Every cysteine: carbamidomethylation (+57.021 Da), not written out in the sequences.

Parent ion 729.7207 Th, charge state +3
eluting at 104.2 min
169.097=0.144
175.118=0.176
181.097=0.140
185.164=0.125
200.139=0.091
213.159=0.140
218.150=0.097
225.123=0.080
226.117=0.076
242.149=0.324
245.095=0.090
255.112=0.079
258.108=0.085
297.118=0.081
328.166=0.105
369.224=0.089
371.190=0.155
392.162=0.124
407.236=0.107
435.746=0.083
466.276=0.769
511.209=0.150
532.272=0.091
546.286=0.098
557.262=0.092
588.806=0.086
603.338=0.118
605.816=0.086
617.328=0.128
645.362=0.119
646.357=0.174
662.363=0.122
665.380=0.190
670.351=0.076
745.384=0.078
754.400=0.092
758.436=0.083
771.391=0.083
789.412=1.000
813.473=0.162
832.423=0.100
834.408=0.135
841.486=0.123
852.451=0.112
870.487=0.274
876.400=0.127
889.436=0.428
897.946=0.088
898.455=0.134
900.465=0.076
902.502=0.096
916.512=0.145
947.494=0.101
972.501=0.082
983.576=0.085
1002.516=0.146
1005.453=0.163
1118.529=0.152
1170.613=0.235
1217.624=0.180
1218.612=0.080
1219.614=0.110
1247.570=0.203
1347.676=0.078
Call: NLKEQGVTFPAIGSQAAEQAK
Confidence in the match: 0.99
PTMs: none
Calculated mass: 2186.1331 Da
Precursor error: +3.3 ppm
Matched intensity: 16%
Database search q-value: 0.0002
Measured neutral mass: 2186.140 Da
Order taken from the database: N1-G6, V7-F9, P10-A11, A17-Q19, A20-K21
Ions assigned: 218.150 -> y2, 546.286 -> y5, 617.328 -> y6, 745.384 -> y7, 832.423 -> y8, 889.436 -> y9, 1002.516 -> y10, 1170.613 -> y12, 670.351 -> b6, 852.451 -> b8-H2O, 200.139 -> a2
Further peaks fit a co-eluting peptide: M(ox)PFPVNHGASSEGTLLQDAAK [z=3] - 245.095 -> b2, 392.162 -> b3, 532.272 -> y5, 758.436 -> y7, 916.512 -> y9, 1219.614 -> y12, 1347.676 -> y14

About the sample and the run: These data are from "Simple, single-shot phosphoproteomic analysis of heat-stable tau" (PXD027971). The study's record names Macaca mulatta and Rattus norvegicus. Sample details: material: dorsolateral prefrontal cortex; time: 19.5 years of age; age group: aged, low tau phosphorylation; extract: heat-stable fraction, total lysate (unenriched). Proteolytic enzyme: trypsin. Instrument for these spectra: Q Exactive.